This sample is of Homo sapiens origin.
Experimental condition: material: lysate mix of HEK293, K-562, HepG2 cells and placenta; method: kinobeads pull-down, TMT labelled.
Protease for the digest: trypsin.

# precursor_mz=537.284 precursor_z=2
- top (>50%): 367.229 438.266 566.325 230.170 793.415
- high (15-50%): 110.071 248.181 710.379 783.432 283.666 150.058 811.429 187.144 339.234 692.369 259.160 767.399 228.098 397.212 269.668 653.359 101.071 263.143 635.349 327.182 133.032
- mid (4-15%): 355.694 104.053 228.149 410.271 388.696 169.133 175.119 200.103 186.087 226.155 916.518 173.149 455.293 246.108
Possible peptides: {"(+229.16)-HAQSGTIM": 0.99}
Modified residues: a TMT 6/10/11-plex tag on the N-terminus
Formula: C42[13C]4H77N12[15N]O14S
Monoisotopic mass: 1072.5538 Da
Explained intensity: 74%
Backbone bonds with an ion: 7 of 7
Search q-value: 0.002
From protein: Dual specificity mitogen-activated protein kinase kinase 3 (MAP2K3, P46734)
Location: 83-90
Specificity: one end was not made by the enzyme
Matched peaks: 101.071 [imm. Q], 104.053 [imm. M], 110.071 [imm. H], 150.058 [y1], 200.103 [int AQ], 228.098 [int SGT-H2O], 230.170 [intact tag], 246.108 [int SGT], 263.143 [y2], 327.182 [b4++], 339.234 [a1], 355.694 [b5++], 367.229 [b1], 397.212 [b6-H2O++], 410.271 [a2], 438.266 [b2], 566.325 [b3], 635.349 [b4-H2O], 653.359 [b4], 692.369 [b5-H2O], 710.379 [b5], 783.432 [a6], 793.415 [b6-H2O], 811.429 [b6]